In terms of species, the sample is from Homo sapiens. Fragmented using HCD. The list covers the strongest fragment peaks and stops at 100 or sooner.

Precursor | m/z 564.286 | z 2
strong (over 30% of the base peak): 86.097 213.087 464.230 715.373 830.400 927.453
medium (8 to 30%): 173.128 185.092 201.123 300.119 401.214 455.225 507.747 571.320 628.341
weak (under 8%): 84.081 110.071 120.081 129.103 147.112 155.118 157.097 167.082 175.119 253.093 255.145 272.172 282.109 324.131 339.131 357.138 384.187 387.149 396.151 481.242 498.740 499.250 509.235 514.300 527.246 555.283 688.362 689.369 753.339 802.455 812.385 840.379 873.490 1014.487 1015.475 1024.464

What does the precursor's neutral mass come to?
Result 1126.557 Da; calc: (m/z − 1.00728) × 2.

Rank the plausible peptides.
- ISPDSGGLPER (confidence 99%)

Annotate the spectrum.
m/z 86.10: imm. L/I
m/z 157.10: internal SP-CO
m/z 167.08: internal SP-H2O
m/z 173.13: a2
m/z 175.12: y1
m/z 185.09: internal SP
m/z 201.12: b2
m/z 213.09: internal PD
m/z 282.11: internal SPD-H2O
m/z 300.12: internal SPD
m/z 357.14: internal PDSG
m/z 384.19: y3-NH3
m/z 387.15: internal SPDS
m/z 401.21: y3
m/z 455.23: y9-H2O 2+
m/z 464.23: y9 2+
m/z 498.74: y10-H2O 2+
m/z 507.75: y10 2+
m/z 514.30: y4
m/z 527.25: internal PDSGGL
m/z 555.28: prec-H2O 2+
m/z 571.32: y5
m/z 628.34: y6
m/z 715.37: y7
m/z 812.39: y8-H2O
m/z 830.40: y8
m/z 927.45: y9
m/z 1014.49: y10

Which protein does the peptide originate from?
Far upstream element-binding protein 2 (KHSRP, Q92945), residues 180 to 190.

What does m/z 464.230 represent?
The ion y9 2+ gives the peak at m/z 464.230; it corresponds to the last 9 residues (PDSGGLPER), charge 2+.